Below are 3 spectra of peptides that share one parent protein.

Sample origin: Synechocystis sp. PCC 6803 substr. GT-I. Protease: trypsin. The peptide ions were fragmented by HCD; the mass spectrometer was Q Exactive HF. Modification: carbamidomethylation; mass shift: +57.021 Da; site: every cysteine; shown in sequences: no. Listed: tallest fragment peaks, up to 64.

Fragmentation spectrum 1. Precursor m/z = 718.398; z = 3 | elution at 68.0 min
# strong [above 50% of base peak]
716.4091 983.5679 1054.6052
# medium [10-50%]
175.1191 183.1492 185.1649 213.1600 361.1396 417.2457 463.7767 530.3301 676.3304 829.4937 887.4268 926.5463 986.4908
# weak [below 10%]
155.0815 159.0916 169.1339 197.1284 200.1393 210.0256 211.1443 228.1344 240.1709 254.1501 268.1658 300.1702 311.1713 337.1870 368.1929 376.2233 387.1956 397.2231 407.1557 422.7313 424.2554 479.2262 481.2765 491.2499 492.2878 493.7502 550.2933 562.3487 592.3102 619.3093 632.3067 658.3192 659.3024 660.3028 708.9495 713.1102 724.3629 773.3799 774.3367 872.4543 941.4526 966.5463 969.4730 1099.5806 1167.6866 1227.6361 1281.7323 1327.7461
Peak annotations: y1 = 175.1191, y3 = 417.2457, y4 = 530.3301, y5 = 716.4091, y6 = 829.4937, y7 = 926.5463, y7^2+ = 463.7767, y8 = 983.5679, y8^2+ = 492.2878, y9 = 1054.6052, y10 = 1167.6866, y11 = 1281.7323, b2 = 213.1600, b3 = 376.2233, b4 = 491.2499, b5 = 619.3093, b6 = 676.3304, b7 = 773.3799, b8 = 872.4543, b9 = 986.4908, b10 = 1099.5806, b12 = 1227.6361, y8-NH3 = 966.5463, b6-H2O = 658.3192, b6-NH3 = 659.3024, b9-NH3 = 969.4730, a2 = 185.1649, internal-GP = 155.0815, internal-PV-CO = 169.1339, internal-PI-CO = 183.1492, internal-PV = 197.1284, internal-NL-CO = 200.1393, internal-PI = 211.1443, internal-NL = 228.1344, internal-GPV = 254.1501, internal-GPI = 268.1658, internal-IW = 300.1702, internal-PVN = 311.1713, internal-GPVN = 368.1929, internal-PIW = 397.2231, internal-YDQ = 407.1557, internal-PVNL = 424.2554, imm W = 159.0916
Peptide matches: {"VIYDQGPVNLAGPIWLLER": 0.99}

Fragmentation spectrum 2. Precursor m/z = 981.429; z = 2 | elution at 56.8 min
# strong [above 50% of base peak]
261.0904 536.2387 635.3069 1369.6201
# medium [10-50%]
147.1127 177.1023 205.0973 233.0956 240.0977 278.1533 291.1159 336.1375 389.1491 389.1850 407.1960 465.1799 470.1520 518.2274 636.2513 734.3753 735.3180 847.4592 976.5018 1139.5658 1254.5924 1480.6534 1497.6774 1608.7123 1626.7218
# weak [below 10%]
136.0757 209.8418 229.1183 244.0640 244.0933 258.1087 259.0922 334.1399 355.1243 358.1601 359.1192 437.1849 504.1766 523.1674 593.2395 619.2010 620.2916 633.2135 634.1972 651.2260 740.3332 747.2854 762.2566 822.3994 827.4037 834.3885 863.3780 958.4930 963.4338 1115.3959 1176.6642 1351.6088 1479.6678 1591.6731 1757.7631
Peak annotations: y1 = 147.1127, y2 = 278.1533, y3 = 407.1960, y4 = 536.2387, y5 = 635.3069, y6 = 734.3753, y7 = 847.4592, y8 = 976.5018, y9 = 1139.5658, y10 = 1254.5924, y11 = 1369.6201, y12 = 1497.6774, y13 = 1626.7218, y14 = 1757.7631, b2 = 205.0973, b3 = 336.1375, b4 = 465.1799, b5 = 593.2395, b9 = 1115.3959, y3-H2O = 389.1850, y4-H2O = 518.2274, y8-H2O = 958.4930, y11-H2O = 1351.6088, y12-H2O = 1479.6678, y12-NH3 = 1480.6534, y12-H2O^2+ = 740.3332, y13-H2O = 1608.7123, a2 = 177.1023, a4 = 437.1849, internal-VE = 229.1183, internal-ME-CO = 233.0956, internal-EQ-H2O = 240.0977, internal-QD = 244.0933, internal-EQ = 258.1087, internal-EE = 259.0922, internal-ME = 261.0904, internal-VEE = 358.1601, internal-QDD = 359.1192, internal-MEQ = 389.1491, internal-MEQD = 504.1766, internal-DDYE = 523.1674, imm Y = 136.0757
Peptide matches: {"GFMEQDDYELVVEEMK": 0.99}

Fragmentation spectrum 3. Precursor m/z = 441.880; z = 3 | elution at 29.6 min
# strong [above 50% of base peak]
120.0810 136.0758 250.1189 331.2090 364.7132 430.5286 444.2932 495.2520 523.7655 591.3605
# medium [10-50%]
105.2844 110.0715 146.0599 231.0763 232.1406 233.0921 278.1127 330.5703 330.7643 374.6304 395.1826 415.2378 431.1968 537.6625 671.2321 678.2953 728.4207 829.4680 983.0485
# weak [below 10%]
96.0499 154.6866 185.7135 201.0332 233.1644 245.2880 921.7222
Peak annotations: y2 = 232.1406, y3 = 331.2090, y4 = 444.2932, y5 = 591.3605, y6 = 728.4207, y6^2+ = 364.7132, y7 = 829.4680, y7^2+ = 415.2378, y8^2+ = 495.2520, y9^2+ = 523.7655, b2 = 278.1127, a2 = 250.1189, imm H = 110.0715, imm F = 120.0810, imm Y = 136.0758
Peptide matches: {"NYGCTHFIVGR": 0.99}

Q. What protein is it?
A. Sulfate adenylyltransferase (sat, P74241).

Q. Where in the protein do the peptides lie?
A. GFMEQDDYELVVEEMK (61-76), VIYDQGPVNLAGPIWLLER (148-166), NYGCTHFIVGR (283-293).

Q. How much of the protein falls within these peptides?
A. Covered: 46 of 390 residues = 12%.